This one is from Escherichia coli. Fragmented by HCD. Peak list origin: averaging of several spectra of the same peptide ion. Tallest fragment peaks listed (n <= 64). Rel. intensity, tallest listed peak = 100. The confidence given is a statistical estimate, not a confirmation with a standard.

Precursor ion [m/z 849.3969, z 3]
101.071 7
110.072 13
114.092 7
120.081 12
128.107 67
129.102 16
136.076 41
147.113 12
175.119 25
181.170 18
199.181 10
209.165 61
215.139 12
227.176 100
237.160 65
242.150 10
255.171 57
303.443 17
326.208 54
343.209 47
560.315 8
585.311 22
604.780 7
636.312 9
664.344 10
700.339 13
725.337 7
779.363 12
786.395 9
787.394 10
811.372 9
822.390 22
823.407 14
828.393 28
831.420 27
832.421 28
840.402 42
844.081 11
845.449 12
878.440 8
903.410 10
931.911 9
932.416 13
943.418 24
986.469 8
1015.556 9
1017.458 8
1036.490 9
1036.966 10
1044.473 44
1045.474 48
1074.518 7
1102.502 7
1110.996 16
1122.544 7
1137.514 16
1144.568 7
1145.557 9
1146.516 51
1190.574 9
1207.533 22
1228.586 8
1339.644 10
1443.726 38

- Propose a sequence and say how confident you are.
  [Acetyl]-LVAMGGIGHTSC[Carbamidomethyl]LYTDQDNQPAR 0.99

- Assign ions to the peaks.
  * 101.07 = imm(Q)
* 110.07 = imm(H)
* 128.11 = a1
* 136.08 = imm(Y)
* 175.12 = y1
* 227.18 = a2
* 237.16 = b2-H2O
* 255.17 = b2
* 326.21 = b3
* 343.21 = y3
* 585.31 = y5
* 604.78 = b12-H2O^2+
* 700.34 = y6
* 811.37 = y7-NH3
* 828.39 = y7
* 903.41 = y15^2+
* 931.91 = y16^2+
* 932.42 = y16^2+ M+1
* 943.42 = y8
* 1036.97 = y19-NH3^2+
* 1044.47 = y9
* 1045.47 = y19^2+
* 1102.50 = b20^2+
* 1111.00 = y20^2+
* 1137.51 = y21-H2O^2+
* 1146.52 = y21^2+
* 1207.53 = y10
* 1339.64 = b13